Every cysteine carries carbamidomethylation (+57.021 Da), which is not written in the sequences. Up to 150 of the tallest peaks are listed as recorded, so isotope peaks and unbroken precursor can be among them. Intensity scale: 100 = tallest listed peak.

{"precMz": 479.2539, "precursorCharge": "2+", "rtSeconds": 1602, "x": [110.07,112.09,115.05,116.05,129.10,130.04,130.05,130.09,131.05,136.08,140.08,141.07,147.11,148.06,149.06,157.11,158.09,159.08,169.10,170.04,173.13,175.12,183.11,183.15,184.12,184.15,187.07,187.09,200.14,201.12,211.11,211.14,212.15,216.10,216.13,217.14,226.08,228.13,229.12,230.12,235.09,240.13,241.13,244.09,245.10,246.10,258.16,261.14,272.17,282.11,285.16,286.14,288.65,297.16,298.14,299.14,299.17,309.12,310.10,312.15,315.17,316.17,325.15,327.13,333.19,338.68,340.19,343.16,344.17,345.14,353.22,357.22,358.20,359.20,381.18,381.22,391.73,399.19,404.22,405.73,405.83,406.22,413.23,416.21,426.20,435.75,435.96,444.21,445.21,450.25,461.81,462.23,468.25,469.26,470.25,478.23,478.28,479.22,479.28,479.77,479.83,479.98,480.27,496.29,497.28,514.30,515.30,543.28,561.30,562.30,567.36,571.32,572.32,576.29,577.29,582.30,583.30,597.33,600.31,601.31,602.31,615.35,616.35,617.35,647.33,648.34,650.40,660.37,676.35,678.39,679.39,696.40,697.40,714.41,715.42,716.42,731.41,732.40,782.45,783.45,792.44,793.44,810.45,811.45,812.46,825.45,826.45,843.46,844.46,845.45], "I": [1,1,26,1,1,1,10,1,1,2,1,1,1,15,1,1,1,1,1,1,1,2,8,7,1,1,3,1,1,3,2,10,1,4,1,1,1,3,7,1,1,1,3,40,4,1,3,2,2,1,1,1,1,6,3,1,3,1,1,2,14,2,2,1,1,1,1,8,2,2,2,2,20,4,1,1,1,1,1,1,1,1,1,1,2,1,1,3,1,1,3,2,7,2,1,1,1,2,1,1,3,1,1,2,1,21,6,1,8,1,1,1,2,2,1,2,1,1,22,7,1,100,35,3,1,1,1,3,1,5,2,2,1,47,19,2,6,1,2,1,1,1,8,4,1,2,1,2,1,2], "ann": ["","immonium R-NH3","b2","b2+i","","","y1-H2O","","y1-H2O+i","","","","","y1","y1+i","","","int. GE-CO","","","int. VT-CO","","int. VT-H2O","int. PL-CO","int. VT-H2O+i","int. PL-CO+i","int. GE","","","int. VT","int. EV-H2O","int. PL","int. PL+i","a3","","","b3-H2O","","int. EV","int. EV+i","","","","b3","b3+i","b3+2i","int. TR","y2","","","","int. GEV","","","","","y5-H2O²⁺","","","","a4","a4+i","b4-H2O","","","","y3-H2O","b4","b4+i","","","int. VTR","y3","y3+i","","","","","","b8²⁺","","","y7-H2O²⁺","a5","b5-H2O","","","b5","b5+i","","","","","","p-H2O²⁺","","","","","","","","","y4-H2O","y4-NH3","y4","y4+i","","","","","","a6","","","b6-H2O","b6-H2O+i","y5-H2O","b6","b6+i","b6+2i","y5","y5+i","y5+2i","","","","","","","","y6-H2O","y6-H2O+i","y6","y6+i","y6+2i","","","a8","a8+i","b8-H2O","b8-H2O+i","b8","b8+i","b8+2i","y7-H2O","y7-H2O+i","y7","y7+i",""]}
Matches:
- GGEVTRPLE (prob. 99%)
Modifications: none; Precursor error: +0.6 ppm; Cleavages seen: 7 of 8; Species: Homo sapiens; Precursor neutral mass: 956.493 Da; Stretches of unproven order: none

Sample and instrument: The sample originates from Homo sapiens. Fragmented by HCD.